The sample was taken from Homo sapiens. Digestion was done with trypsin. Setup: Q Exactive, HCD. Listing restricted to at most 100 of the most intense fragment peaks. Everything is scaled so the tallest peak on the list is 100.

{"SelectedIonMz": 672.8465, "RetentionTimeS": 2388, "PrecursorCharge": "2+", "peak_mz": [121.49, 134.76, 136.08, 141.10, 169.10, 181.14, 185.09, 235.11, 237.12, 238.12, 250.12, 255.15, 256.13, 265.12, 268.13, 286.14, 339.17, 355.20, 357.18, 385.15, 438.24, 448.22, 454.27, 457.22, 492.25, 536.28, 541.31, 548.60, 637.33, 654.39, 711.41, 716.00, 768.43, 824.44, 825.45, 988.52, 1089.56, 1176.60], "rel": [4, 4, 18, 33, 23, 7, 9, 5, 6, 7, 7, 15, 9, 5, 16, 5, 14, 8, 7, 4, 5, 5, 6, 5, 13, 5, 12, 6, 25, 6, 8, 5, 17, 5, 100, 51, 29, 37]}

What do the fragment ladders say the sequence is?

With m/z 672.8465 and charge 2+, the precursor has a neutral mass of 1343.678 Da.

y series read C-terminus first; origin at water plus a proton (19.018):
y1 181.14: +162.12 = R(+6.02)
y3 355.20: +174.06 = maybe A + C, or S + S; order not shown
y4 454.27: +99.07 = V
y5 541.31: +87.04 = S
y6 654.39: +113.08 = L/I
y7 711.41: +57.02 = G
y8 768.43: +57.02 = G
y9 825.45: +57.02 = G
y10 988.52: +163.07 = Y
y11 1089.56: +101.04 = T
y12 1176.60: +87.04 = S
The gap from the last y ion to the whole peptide (MH+) is 168.09, which corresponds to maybe A + P; order not shown

b series from the N-terminal end, starting value H+ (1.007):
b2 169.10: +168.09 = maybe A + P; order not shown
b3 256.13: +87.03 = S
b4 357.18: +101.05 = T

These singly charged ions give only part of the sequence: (168.09 Da)STYGGGLSV(174.06 Da)R[Label:13C(6)]. Leu and Ile weigh the same, so both are written L.

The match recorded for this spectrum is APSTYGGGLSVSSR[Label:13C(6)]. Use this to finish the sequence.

168.09 = AP (calculated 168.090)
174.06 = SS (calculated 174.064)
Its calculated mass is 1343.678 Da, and the precursor gives 1343.678.

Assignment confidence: 0.99
Labelled peaks:
* 825.45 = y9
* 988.52 = y10
* 1176.60 = y12
* 141.10 = a2
* 1089.56 = y11
* 637.33 = y13(2+)
* 169.10 = b2
* 136.08 = immonium Y
* 768.43 = y8
* 268.13 = int. PST-H2O
* 339.17 = b4-H2O
* 541.31 = y5
* 185.09 = int. PS
* 256.13 = b3
* 355.20 = y3
* 711.41 = y7
* 238.12 = b3-H2O
* 181.14 = y1
* 357.18 = b4
* 237.12 = int. TY-CO
* 654.39 = y6
* 454.27 = y4
* 536.28 = y11-H2O(2+)
* 265.12 = int. TY
* 286.14 = int. PST